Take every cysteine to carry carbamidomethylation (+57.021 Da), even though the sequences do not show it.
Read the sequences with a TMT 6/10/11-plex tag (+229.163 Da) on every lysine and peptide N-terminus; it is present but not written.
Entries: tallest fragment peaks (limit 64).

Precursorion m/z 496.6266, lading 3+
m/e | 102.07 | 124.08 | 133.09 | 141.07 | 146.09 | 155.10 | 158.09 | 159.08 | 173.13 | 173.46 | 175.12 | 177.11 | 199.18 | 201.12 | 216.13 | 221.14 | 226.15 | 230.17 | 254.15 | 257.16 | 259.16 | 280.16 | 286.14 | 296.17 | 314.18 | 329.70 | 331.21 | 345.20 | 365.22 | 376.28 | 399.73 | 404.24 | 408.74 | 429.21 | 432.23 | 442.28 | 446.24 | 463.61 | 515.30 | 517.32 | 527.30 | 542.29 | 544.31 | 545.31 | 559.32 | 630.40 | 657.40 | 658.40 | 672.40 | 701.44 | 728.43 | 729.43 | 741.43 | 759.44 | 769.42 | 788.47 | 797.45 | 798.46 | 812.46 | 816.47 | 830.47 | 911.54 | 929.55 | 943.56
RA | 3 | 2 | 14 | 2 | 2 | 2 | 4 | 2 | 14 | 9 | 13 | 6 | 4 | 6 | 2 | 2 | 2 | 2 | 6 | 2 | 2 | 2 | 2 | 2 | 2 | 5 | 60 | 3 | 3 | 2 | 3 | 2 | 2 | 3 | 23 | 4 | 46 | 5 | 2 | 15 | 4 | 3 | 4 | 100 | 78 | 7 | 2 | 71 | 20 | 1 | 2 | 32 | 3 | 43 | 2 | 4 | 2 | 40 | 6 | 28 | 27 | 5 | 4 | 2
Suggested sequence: DSLLASLLDGVR
Match confidence: very high
Other contenders: none
Formula: C62[13C]4H115N16[15N]O21
Calculated monoisotopic mass: 1486.8558 Da
Precursor mass error: +1.5 ppm
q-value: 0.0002
Precursor neutral mass: 1486.858 Da
Peaks accounted for: 141.07 [AS-H2O internal] | 158.09 [y1-NH3] | 159.08 [AS internal] | 173.13 [SL-CO internal] | 175.12 [y1] | 201.12 [SL internal] | 230.17 [whole tag] | 257.16 [y2-NH3] | 280.16 [y5++] | 286.14 [LDG internal] | 314.18 [y3-NH3] | 331.21 [y3] | 345.20 [b1] | 404.24 [a2] | 429.21 [y4-NH3] | 432.23 [b2] | 446.24 [y4] | 517.32 [a3] | 527.30 [b3-H2O] | 542.29 [y5-NH3] | 545.31 [b3] | 559.32 [y5] | 630.40 [a4] | 658.40 [b4] | 672.40 [y6] | 701.44 [a5] | 729.43 [b5] | 741.43 [y7-H2O] | 759.44 [y7] | 788.47 [a6] | 798.46 [b6-H2O] | 812.46 [y8-H2O] | 816.47 [b6] | 830.47 [y8] | 911.54 [b7-H2O] | 929.55 [b7] | 943.56 [y9]

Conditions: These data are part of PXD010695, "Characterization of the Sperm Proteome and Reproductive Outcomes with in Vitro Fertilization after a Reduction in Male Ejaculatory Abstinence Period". In terms of species, the sample is from Homo sapiens. The sample: material: sperm from semen; clinical group: normal. Digestion: trypsin. The measurements used Orbitrap Fusion as the mass spectrometer and HCD for fragmentation.